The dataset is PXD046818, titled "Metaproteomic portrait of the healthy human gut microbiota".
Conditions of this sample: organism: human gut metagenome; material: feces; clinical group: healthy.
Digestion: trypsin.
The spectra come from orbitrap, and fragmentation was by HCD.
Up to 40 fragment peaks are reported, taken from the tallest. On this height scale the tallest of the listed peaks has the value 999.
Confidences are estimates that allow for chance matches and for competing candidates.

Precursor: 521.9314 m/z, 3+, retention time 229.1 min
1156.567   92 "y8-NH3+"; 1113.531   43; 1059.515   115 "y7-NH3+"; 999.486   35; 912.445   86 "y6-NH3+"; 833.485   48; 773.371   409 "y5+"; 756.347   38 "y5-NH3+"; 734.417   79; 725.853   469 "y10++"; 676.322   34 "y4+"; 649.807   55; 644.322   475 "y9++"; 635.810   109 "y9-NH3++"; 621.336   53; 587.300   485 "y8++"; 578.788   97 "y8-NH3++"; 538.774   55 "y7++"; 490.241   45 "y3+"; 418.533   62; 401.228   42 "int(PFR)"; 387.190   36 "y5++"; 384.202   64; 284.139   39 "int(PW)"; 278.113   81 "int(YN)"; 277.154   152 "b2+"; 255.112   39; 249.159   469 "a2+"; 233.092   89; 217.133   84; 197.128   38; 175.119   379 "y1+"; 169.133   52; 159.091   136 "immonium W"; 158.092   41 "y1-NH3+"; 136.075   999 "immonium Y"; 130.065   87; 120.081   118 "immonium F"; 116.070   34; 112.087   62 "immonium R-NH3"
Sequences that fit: {"IYNPFRPWWER": "99%"}
Molecular formula: C77H102N20O16
Monoisotopic mass: 1562.7783 Da
Precursor error: -3.8 ppm
Backbone bonds with an ion: 8 of 10
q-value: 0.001
Neutral mass: 1562.772 Da
Specificity: one end was not made by the enzyme